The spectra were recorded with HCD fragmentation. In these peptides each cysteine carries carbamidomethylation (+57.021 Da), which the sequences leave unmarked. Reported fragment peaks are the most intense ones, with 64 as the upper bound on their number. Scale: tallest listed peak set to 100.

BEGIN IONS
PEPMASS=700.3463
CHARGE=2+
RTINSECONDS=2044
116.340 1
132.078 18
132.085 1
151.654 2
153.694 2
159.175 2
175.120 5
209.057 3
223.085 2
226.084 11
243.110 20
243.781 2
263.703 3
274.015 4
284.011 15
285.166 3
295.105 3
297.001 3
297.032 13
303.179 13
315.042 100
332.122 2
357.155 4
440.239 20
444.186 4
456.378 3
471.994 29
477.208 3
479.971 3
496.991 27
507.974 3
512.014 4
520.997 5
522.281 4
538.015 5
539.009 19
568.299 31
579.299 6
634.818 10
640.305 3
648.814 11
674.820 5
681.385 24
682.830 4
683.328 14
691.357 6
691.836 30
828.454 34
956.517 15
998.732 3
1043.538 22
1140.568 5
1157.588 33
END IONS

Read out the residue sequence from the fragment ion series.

Charge 2+ and m/z 700.3463 put the neutral mass of the precursor at 1398.678 Da.

The y ladder begins at 19.018 (water plus a proton) and is read from the C-terminus:
y1 175.120: +156.102 = R
y2 303.179: +128.059 = Q
y3 440.239: +137.060 = H
y4 568.299: +128.060 = Q
y5 681.385: +113.086 = L/I
y6 828.454: +147.069 = F
y7 956.517: +128.063 = Q
y8 1043.538: +87.021 = S
y9 1157.588: +114.050 = N
MH+ exceeds the last y ion by 242.10, corresponding to a gap that may be N + Q (this step gives no order)

b ladder (N-terminus first), start = proton (1.007):
b2 243.110: +242.103 = a gap that may be N + Q (this step gives no order)
b3 357.155: +114.045 = N
b4 444.186: +87.031 = S

From these steps alone: {242.103}NSQFLQHQR. L = Leu or Ile.

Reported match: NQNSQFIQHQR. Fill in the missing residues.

- NQ: calculated 242.102, observed 242.103
Calculated mass 1398.675 Da; observed 1398.678 Da.

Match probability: 99%
Peak identities: y1 = 175.120 | y2 = 303.179 | y3 = 440.239 | y4 = 568.299 | y5 = 681.385 | y6 = 828.454 | y7 = 956.517 | y8 = 1043.538 | y8^2+ = 522.281 | y9 = 1157.588 | y9^2+ = 579.299 | b2 = 243.110 | b3 = 357.155 | b4 = 444.186 | y9-17 = 1140.568 | y10-17^2+ = 634.818 | b2-17 = 226.084 | precursor-17^2+ = 691.836